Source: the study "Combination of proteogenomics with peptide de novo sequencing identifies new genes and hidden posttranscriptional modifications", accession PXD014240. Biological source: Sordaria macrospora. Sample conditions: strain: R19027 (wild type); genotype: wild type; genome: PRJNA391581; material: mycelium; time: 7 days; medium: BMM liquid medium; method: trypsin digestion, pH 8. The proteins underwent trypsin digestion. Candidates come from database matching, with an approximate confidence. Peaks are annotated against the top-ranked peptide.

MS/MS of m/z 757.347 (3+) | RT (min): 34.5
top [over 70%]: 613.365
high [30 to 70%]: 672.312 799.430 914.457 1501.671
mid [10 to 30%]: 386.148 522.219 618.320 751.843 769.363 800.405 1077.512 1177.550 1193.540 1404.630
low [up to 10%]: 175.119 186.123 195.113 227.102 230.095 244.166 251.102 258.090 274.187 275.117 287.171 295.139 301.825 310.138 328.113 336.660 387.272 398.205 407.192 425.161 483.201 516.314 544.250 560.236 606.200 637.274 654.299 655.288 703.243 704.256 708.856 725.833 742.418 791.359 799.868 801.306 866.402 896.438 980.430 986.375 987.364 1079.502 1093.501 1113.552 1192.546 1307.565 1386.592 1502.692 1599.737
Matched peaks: 175.119 -> y1; 186.123 -> GK internal; 195.113 -> PP internal; 227.102 -> EP internal; 230.095 -> PC(+57.02)-CO internal; 258.090 -> PC(+57.02) internal; 274.187 -> y2; 287.171 -> b3; 310.138 -> PPD internal; 328.113 -> PDD internal; 336.660 -> b6 2+; 386.148 -> PC(+57.02)Q internal; 387.272 -> y3; 407.192 -> PPPD internal; 483.201 -> PC(+57.02)QP internal; 516.314 -> y4; 522.219 -> PPPDD internal; 544.250 -> b5; 606.200 -> PDDYD internal; 613.365 -> y5; 654.299 -> y11 2+; 655.288 -> b6-NH3; 672.312 -> b6; 742.418 -> y6; 769.363 -> b7; 791.359 -> y14-NH3 2+; 799.430 -> y7; 799.868 -> y14 2+; 896.438 -> y8-H2O; 914.457 -> y8; 1077.512 -> y9; 1192.546 -> y10; 1307.565 -> y11; 1404.630 -> y12; 1501.671 -> y13
First choice: TGKPC(+57.02)QPPPDDYDGEPELVR (confidence 90%)
Modified residues: carbamidomethylation on C5
Monoisotopic mass: 2269.0321 Da
Backbone bonds with an ion: 16 of 19
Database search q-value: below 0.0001
Taxon: Sordaria macrospora
Measured neutral mass: 2269.019 Da
Order taken from the database: T1-K3, P4-C5